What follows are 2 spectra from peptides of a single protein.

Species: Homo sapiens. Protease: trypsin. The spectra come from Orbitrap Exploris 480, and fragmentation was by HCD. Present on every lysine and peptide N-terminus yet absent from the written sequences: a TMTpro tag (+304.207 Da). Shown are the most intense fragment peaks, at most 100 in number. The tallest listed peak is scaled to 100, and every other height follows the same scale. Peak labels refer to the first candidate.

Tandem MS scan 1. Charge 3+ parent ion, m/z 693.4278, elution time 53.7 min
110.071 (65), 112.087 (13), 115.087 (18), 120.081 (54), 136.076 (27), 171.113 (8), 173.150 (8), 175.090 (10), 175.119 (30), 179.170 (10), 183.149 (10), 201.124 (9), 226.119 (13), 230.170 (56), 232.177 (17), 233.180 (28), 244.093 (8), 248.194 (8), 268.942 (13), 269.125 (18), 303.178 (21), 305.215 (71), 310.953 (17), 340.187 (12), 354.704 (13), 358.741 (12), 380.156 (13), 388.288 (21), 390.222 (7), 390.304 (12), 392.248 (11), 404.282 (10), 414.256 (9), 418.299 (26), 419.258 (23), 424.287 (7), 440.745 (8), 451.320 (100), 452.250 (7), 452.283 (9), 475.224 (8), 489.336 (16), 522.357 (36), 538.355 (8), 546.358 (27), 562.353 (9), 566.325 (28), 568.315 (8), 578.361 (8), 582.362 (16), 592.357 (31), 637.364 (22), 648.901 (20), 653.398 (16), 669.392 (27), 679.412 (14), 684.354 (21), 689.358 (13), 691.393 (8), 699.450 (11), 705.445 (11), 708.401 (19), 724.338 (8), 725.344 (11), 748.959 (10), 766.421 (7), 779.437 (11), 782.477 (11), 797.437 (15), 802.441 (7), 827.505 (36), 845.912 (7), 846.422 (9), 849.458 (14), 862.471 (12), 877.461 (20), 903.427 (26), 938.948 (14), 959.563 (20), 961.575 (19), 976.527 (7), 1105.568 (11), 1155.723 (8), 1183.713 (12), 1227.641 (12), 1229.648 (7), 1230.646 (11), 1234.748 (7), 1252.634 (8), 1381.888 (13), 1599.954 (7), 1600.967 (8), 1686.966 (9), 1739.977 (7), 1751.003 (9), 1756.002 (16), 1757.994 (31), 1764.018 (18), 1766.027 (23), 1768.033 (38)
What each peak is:
451.32	y1 +K
582.36	y2 +M
669.39	y3 +S
782.48	y4 +L
1234.75	y8
418.30	b1 +L
489.34	b2 +A
358.74	b4^2 +AR
1183.71	b8
592.36	b8^2
648.90	b9^2 +L
705.45	b10^2 +L
748.96	b11^2 +S
699.45	b4-17
827.51	b5-17
414.26	b5-17^2
390.30	a1
1155.72	a8
340.19	PIE internal
112.09	immonium R-17
305.22	tag ion
Possible sequences:
- LAARQPIELLSMK (99%)

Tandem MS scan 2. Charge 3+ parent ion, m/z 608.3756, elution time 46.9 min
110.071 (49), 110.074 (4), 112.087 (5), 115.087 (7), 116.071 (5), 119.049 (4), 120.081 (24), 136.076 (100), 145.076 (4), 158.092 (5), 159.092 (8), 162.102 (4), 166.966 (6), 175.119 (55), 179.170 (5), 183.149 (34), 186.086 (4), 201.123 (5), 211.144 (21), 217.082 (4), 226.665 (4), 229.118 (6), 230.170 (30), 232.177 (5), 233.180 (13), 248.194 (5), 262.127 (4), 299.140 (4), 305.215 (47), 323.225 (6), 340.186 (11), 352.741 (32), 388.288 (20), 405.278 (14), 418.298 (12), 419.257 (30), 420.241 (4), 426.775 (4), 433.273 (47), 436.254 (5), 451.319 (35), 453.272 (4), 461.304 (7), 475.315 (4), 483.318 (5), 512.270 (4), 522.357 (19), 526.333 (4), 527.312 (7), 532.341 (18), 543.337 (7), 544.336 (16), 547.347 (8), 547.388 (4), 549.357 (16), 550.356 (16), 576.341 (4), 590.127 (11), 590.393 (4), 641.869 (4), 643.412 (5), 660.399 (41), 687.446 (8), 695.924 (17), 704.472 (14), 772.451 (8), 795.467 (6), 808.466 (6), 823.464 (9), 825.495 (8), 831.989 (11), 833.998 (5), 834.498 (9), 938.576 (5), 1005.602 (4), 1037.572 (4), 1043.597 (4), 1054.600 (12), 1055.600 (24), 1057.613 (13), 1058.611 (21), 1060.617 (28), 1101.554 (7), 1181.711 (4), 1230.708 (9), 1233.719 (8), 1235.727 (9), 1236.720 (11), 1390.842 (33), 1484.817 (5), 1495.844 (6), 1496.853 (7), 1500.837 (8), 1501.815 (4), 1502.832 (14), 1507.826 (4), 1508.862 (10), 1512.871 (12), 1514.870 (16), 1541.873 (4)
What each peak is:
175.12	y1 +R
825.50	y4 +SMK
938.58	y5 +L
526.33	y6^2 +L
1390.84	y9 +PIE
695.92	y9^2
433.27	b1 +Q
643.41	b3 +PI
772.45	b4 +E
158.09	y1-17
590.39	y2-17
808.47	y4-17
405.28	a1
112.09	immonium R-17
305.22	tag ion
Possible sequences:
- QPIELLSMKR (99%)

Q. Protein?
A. Pre-mRNA-splicing factor SPF27 (BCAS2, O75934).

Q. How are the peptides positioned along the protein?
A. LAARQPIELLSMK (73-85), QPIELLSMKR (77-86).

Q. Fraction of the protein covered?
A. The covered part amounts to 14 of 225 residues (6%).